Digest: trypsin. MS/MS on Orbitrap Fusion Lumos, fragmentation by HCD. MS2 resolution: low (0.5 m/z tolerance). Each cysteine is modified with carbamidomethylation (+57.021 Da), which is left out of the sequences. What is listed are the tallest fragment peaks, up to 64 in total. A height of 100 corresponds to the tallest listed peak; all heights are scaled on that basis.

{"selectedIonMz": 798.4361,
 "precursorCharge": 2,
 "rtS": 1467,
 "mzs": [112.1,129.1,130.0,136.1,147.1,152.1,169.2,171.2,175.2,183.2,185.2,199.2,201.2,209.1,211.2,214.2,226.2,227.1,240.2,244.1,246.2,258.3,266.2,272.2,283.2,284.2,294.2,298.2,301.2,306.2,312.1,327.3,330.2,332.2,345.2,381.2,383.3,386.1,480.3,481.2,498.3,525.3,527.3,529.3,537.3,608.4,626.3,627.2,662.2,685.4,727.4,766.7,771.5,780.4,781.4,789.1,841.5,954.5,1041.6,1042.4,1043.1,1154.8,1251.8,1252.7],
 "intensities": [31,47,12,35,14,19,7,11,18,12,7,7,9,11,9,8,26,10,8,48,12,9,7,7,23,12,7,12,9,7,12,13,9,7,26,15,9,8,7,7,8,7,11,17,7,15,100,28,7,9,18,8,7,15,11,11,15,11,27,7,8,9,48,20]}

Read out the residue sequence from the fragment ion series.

The precursor m/z of 798.4361 at charge 2+ translates to a neutral mass of 1594.858 Da.

Start at 19.018 (water plus a proton) and follow the y series from the C-terminus:
y1 147.1: +128.1 = K/Q
y2 246.2: +99.1 = V
y? 529.3: +283.1 = a gap (could be P + W, in either order)
y? 626.3: +97.0 = P
y? 727.4: +101.1 = T
y? 841.5: +114.1 = N
y? 954.5: +113.0 = L/I
y? 1041.6: +87.1 = S
y? 1154.8: +113.2 = L/I
y? 1251.8: +97.0 = P
Whole peptide (MH+) minus the last y ion: 344.1 = an unassigned stretch

b series | from N-terminus | start H+ (1.007):
b2 244.1: +243.1 = a gap (could be D + K/Q, or E + N, or G + W, or R + S, in either order)
b3 345.2: +101.1 = T

Result: [243.1]TPLSLNTP[283.1]V(K/Q), incomplete where a mass is shown. Read L as L or I.

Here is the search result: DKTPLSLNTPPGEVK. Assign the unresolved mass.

- DK: calculated 243.122, observed 243.1
- PGE: calculated 283.117, observed 283.1
Peptide mass: 1594.857 Da (calculated).

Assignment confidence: firm
Assigned peaks:
  147.1 y(1)
  246.2 y(2)
  529.3 y(5)
  626.3 y(6)
  727.4 y(7)
  841.5 y(8)
  954.5 y(9)
  1041.6 y(10)
  1154.8 y(11)
  1251.8 y(12)
  244.1 b(2)
  345.2 b(3)
  129.1 y(1)-H2O
  608.4 y(6)-H2O
  226.2 b(2)-H2O
  327.3 b(3)-H2O
  537.3 b(5)-H2O
  527.3 a(5)
  627.2 y(6) isotope
  1042.4 y(10) isotope
  1252.7 y(12) isotope